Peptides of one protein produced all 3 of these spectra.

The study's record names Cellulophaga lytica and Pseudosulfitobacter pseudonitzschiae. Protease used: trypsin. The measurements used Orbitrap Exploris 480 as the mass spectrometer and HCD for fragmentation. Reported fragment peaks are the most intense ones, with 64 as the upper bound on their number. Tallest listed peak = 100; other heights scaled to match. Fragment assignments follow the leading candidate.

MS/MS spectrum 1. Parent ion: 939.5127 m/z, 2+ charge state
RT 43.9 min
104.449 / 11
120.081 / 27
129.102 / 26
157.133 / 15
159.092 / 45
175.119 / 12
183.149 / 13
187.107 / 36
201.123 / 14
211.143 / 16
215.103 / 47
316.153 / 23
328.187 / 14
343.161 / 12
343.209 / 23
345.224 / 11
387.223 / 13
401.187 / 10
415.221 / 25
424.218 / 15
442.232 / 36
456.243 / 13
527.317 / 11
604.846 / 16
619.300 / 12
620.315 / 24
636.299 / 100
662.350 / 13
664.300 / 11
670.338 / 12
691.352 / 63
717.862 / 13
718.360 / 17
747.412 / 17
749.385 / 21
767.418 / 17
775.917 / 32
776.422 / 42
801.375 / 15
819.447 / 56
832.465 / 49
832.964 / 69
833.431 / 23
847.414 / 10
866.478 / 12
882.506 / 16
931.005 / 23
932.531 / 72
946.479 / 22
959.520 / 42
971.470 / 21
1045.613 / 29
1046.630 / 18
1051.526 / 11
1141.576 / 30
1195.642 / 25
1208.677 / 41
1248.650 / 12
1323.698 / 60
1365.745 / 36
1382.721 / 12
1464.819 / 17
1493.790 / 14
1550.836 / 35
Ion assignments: y1 = 175.119, y3 = 343.209, y5 = 620.315, y6 = 691.352, y7 = 819.447, y8 = 932.531, y9 = 1045.613, y10 = 1208.677, y10(2+) = 604.846, y11 = 1323.698, y11(2+) = 662.350, y13 = 1493.790, y13(2+) = 747.412, y14 = 1550.836, y14(2+) = 775.917, y15(2+) = 832.465, b2 = 215.103, b3 = 328.187, b5 = 442.232, b7 = 670.338, b9 = 946.479, y14-17(2+) = 767.418, b5-18 = 424.218, a2 = 187.107, precursor-17(2+) = 931.005, GGID internal = 343.161, y14(2+)+i = 776.422, y15(2+)+i = 832.964
Proposed peptide: DVLGGIDYILKANYPAR
P(correct): 99%
Other contenders: none found
Apparently also in the isolation window: AIEGFKQYNITWFEEPIIPDNYK, charge 3, m/z 939.14; its peaks: y5 = 636.299, y6 = 749.385, y8 = 959.520, b9 = 1051.526

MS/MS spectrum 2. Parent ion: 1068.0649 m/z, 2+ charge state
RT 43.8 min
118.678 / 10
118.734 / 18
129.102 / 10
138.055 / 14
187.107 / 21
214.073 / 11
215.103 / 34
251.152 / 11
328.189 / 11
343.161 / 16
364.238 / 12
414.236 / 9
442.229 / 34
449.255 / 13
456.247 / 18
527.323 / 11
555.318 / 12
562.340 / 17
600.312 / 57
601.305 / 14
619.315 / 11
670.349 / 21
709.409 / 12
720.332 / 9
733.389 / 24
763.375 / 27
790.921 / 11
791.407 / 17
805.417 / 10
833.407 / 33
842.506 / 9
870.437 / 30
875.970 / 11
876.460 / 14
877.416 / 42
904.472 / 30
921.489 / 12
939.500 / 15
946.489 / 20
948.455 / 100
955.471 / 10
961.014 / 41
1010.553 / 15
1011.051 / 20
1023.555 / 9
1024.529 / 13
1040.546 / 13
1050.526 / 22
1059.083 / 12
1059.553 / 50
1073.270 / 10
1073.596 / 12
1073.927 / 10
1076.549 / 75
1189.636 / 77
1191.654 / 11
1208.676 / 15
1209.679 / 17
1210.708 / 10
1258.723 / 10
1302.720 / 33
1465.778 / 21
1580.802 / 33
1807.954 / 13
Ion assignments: y6 = 600.312, y7 = 763.375, y8 = 877.416, y9 = 948.455, y10 = 1076.549, y11 = 1189.636, y12 = 1302.720, y13 = 1465.778, y13(2+) = 733.389, y14 = 1580.802, y14(2+) = 790.921, y16(2+) = 875.970, y17 = 1807.954, y17(2+) = 904.472, y18(2+) = 961.014, y19(2+) = 1010.553, b2 = 215.103, b3 = 328.189, b5 = 442.229, b6 = 555.318, b7 = 670.349, b8 = 833.407, b9 = 946.489, b10 = 1059.553, b12 = 1258.723, b19(2+) = 1023.555, b17-18(2+) = 921.489, a2 = 187.107, a5 = 414.236, a6 = 527.323, GGID internal = 343.161, y19(2+)+i = 1011.051
Proposed peptide: DVLGGIDYILKANYPARGEA
P(correct): 99%
Other contenders: none found

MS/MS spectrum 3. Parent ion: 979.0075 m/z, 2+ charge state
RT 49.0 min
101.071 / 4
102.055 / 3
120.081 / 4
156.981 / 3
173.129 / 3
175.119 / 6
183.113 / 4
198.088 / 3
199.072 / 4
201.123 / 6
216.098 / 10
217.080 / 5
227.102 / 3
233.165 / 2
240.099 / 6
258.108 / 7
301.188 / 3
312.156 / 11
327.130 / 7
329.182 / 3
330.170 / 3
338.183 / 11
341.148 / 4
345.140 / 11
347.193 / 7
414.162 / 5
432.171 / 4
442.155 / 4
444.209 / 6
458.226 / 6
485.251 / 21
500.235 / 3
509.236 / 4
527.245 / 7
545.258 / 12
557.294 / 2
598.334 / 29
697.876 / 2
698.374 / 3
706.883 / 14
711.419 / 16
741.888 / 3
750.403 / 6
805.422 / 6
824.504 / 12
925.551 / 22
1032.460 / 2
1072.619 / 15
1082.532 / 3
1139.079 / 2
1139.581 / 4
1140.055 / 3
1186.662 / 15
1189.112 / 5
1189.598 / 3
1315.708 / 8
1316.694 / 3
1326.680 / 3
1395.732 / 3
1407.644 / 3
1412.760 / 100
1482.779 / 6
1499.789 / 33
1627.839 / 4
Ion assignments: y1 = 175.119, y2 = 338.183, y3 = 485.251, y4 = 598.334, y5 = 711.419, y6 = 824.504, y7 = 925.551, y8 = 1072.619, y9 = 1186.662, y10 = 1315.708, y11 = 1412.760, y11(2+) = 706.883, y12 = 1499.789, y12(2+) = 750.403, y13 = 1627.839, b2 = 201.123, b4 = 458.226, b5 = 545.258, b9 = 1032.460, y11-17 = 1395.732, y11-18(2+) = 697.876, y11-17(2+) = 698.374, y12-17(2+) = 741.888, y13-18(2+) = 805.422, b2-18 = 183.113, b3-18 = 312.156, b5-18 = 527.245, a2 = 173.129, SE-18 internal = 199.072, SE internal = 217.080, PE internal = 227.102, EQ-18 internal = 240.099, EQ internal = 258.108, SEQ-18 internal = 327.130, PEN internal = 341.148, SEQ internal = 345.140, SEQS internal = 432.171, imm(Q) = 101.071, imm(E) = 102.055, imm(F) = 120.081
Proposed peptide: LSEQSPENFTLILFYR
P(correct): 99%
Other contenders: none found
Apparently also in the isolation window: SGAIDIVIVDSVAALTPKSEIEGEMGDSK, charge 3, m/z 977.84; its peaks: b3 = 216.098, b4 = 329.182, b5 = 444.209, b6 = 557.294

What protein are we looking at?
Alkyl hydroperoxide reductase/ Thiol specific antioxidant/ Mal allergen (Celly_2836, F0RBK3, Cellulophaga lytica).

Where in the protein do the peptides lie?
LSEQSPENFTLILFYR (23-38), DVLGGIDYILKANYPAR (149-165), DVLGGIDYILKANYPARGEA (149-168).

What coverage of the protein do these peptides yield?
36/168 residues (21%).